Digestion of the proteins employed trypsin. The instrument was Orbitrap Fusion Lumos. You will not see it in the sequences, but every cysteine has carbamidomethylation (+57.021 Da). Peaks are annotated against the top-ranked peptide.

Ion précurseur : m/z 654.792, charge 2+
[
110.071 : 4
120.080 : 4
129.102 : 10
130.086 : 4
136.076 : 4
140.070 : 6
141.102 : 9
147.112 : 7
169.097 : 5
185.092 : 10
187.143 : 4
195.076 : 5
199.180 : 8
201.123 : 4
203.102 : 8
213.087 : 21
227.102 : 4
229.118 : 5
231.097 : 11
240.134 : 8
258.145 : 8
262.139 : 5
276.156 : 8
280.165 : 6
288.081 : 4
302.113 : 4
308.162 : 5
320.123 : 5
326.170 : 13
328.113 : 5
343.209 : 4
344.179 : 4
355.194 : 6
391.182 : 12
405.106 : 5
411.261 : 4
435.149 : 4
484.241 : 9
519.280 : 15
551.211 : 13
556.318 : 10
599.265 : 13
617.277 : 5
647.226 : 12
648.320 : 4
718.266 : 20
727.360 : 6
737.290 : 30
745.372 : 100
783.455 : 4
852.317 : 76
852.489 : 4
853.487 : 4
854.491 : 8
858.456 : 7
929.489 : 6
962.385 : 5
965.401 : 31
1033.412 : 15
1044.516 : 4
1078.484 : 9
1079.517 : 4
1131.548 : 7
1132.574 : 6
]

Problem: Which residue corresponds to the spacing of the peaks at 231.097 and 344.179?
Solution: The spacing comes out at 113.082. That corresponds to leucine or isoleucine (L/I), residue mass 113.084.

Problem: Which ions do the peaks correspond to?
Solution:
* 147.11 = y1
* 276.16 = y2
* 391.18 = y3
* 551.21 = y4
* 737.29 = y5
* 852.32 = y6
* 965.40 = y7
* 1078.48 = y8
* 231.10 = b2
* 344.18 = b3
* 129.10 = y1-H2O
* 130.09 = y1-NH3
* 258.15 = y2-H2O
* 213.09 = b2-H2O
* 326.17 = b3-H2O
* 203.10 = a2
* 201.12 = internal ID-CO
* 229.12 = internal ID
* 302.11 = internal DW
* 405.11 = internal CDE

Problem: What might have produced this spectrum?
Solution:
* ETLIDWCDEK: very high, 99%

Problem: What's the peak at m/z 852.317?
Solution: m/z 852.317: y6, the last 6 residues (DWCDEK), charge 1+.